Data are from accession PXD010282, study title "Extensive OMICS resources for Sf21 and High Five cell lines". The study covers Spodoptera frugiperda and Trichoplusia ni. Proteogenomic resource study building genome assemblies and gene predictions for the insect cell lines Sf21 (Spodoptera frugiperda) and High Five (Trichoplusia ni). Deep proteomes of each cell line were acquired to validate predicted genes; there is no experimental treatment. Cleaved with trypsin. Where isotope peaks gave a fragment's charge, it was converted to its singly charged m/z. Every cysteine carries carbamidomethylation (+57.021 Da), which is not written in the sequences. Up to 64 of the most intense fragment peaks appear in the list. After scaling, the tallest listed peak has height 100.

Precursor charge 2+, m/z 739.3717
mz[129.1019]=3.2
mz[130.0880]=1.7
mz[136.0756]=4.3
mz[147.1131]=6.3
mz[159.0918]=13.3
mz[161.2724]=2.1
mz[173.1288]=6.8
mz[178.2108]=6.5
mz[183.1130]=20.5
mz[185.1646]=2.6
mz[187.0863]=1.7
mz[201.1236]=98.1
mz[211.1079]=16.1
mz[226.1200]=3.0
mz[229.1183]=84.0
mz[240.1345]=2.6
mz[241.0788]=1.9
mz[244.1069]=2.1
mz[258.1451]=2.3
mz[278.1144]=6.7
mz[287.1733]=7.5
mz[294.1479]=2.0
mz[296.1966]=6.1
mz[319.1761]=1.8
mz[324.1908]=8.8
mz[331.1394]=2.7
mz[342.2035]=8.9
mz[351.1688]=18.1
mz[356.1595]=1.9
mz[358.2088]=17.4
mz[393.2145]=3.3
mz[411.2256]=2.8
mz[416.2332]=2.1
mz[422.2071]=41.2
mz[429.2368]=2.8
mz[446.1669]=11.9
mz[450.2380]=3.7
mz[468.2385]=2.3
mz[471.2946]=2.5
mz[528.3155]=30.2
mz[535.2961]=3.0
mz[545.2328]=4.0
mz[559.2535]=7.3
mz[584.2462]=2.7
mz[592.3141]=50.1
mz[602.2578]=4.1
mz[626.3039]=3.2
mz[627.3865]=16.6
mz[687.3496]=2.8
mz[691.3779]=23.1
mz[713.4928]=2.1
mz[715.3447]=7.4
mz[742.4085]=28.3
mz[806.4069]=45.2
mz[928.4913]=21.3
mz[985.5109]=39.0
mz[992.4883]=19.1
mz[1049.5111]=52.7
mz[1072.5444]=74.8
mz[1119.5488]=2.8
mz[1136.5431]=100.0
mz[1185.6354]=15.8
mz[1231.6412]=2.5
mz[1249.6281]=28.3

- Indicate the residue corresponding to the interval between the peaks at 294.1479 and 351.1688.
  Peak-to-peak difference 57.0209; matches glycine (G), residue mass 57.0215.

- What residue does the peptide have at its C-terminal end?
  Lysine [K].

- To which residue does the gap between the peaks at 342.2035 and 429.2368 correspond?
  The step is 87.0333; serine (S) has residue mass 87.0320 and matches it.

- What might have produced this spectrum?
  1. EVISGWDVGIAGM[Oxidation]K - 0.99

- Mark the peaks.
  y11 at 1136.54, a2 at 201.12, b2 at 229.12, y11-CH4SO at 1072.54, y10 at 1049.51, y6 at 592.31, y8 at 806.41, y4 at 422.21, y10-CH4SO at 985.51, y6-CH4SO at 528.32, y12 at 1249.63, y8-CH4SO at 742.41, y7 at 691.38, y9-CH4SO at 928.49, y9 at 992.49, y3 at 351.17, y4-CH4SO at 358.21, y7-CH4SO at 627.39, b2-H2O at 211.11, y12-CH4SO at 1185.64, imm. W at 159.09, int. SGWD at 446.17, b3 at 342.20, b3-H2O at 324.19, y3-CH4SO at 287.17, y1 at 147.11, y1-H2O at 129.10, y5 at 535.30, b4 at 429.24, b4-H2O at 411.23, int. SGW at 331.14, int. ISG-H2O at 240.13, y5-CH4SO at 471.29, int. ISG at 258.15, int. GW at 244.11, y2 at 294.15, y1-NH3 at 130.09

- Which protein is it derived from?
  46 kDa FK506-binding nuclear protein (FKBP46, Q26486, Spodoptera frugiperda), residues 359 to 372 (not unique: other genes encoding it, 4).

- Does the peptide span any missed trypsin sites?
  None.

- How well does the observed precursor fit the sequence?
  Calculation gives m/z 739.3714, hence an error of +0.4 ppm.